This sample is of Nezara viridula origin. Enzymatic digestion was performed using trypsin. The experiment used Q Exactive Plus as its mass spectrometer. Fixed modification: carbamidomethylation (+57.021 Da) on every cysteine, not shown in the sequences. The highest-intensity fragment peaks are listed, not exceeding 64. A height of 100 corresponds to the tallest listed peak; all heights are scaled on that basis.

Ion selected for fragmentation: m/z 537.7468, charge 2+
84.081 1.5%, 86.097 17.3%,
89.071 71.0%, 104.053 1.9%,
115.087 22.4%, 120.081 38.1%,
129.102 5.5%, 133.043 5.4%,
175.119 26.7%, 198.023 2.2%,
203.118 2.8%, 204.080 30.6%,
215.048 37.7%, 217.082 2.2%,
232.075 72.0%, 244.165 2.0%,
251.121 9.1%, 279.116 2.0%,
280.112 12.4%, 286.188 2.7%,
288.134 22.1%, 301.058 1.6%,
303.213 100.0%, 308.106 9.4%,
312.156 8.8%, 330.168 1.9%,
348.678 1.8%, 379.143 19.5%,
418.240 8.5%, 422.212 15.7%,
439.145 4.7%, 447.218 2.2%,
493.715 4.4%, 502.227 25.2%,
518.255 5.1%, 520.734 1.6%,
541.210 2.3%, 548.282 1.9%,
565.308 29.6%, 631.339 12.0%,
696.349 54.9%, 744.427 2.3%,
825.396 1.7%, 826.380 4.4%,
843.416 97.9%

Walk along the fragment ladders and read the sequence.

In neutral form, the 2+ precursor at m/z 537.7468 has a mass of 1073.479 Da.

y-ion ladder, read starting at the C-terminus, from H2O plus a proton (19.018):
y1 175.119: +156.101 = R
y2 303.213: +128.094 = K
y3 418.240: +115.027 = D
y4 565.308: +147.068 = F
y5 696.349: +131.041 = M
y6 843.416: +147.067 = F
Final y -> MH+: 231.07 = a gap (could be A + C(+57.02), in either order)

b series, N-terminal residue first, counted from a proton (1.007):
b2 232.075: +231.068 = a gap (could be A + C(+57.02), in either order)
b3 379.143: +147.068 = F

These steps get as far as {231.068}FMFDKR, leaving the gaps open.

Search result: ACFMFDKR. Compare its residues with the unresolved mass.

AC[Carbamidomethyl] accounts for the 231.068 gap (calc. 231.068).
The peptide's calculated mass is 1073.479 Da.

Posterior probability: 99%
Interpreted peaks: 175.119 is y1, 303.213 is y2, 418.240 is y3, 565.308 is y4, 696.349 is y5, 348.678 is y5++, 843.416 is y6, 422.212 is y6++, 502.227 is y7++, 232.075 is b2, 379.143 is b3, 286.188 is y2-NH3, 548.282 is y4-NH3, 493.715 is y7-NH3++, 204.080 is a2, 251.121 is internal FM-CO, 279.116 is internal FM, 280.112 is internal CF-CO, 308.106 is internal CF, 439.145 is internal CFM, 541.210 is internal FMFD, 84.081 is immonium K-NH3, 104.053 is immonium M, 120.081 is immonium F, 133.043 is immonium C(cam)